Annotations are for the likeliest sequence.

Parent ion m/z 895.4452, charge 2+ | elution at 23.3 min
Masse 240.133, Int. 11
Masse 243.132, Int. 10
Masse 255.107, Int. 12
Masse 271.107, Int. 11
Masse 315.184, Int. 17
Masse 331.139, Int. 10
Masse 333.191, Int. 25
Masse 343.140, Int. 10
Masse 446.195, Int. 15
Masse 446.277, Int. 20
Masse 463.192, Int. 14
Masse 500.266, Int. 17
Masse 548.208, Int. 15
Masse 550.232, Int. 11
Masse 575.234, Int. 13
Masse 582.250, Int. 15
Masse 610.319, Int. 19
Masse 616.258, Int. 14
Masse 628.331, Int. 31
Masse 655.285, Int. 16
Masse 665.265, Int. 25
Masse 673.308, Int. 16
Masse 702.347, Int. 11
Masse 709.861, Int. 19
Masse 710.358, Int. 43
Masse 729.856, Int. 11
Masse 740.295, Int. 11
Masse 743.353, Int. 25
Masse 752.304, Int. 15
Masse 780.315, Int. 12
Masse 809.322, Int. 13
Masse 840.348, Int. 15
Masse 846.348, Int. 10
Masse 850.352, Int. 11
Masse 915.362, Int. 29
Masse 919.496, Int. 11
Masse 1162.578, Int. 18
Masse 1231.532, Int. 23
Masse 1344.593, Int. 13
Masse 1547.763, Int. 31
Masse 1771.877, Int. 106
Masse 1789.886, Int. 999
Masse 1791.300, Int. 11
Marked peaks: 333.191 [y(2)+], 446.277 [y(3)+], 1162.578 [y(9)+], 709.861 [y(11)++], 1547.763 [y(12)+], 243.132 [b(2)+], 500.266 [b(4)+], 628.331 [b(5)+], 743.353 [b(6)+], 1231.532 [b(10)+], 616.258 [b(10)++], 1344.593 [b(11)+], 610.319 [b(5)-H2O+], 1789.886 [precursor+]
Peptide matches:
#1 ELEKQDEETEILWK (0.90)
Mods: none; Elemental formula: C79H124N18O29; Calculated monoisotopic mass: 1788.8782 Da; Share of listed intensity explained: 71%; Bonds covered: 8 of 13; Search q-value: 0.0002; Precursor neutral mass: 1788.876 Da

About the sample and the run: The sample is from Nicotiana benthamiana. Recorded for this sample: material: leaf; treatment: TurboID-EYFP-p14 (bait); extract: streptavidin enrichment of biotinylated proteins; dose: 200 µM biotin; time: 40 h post-infiltration plus 6 h biotin; method: timsTOF Pro 2, DDA. For digestion, trypsin was used.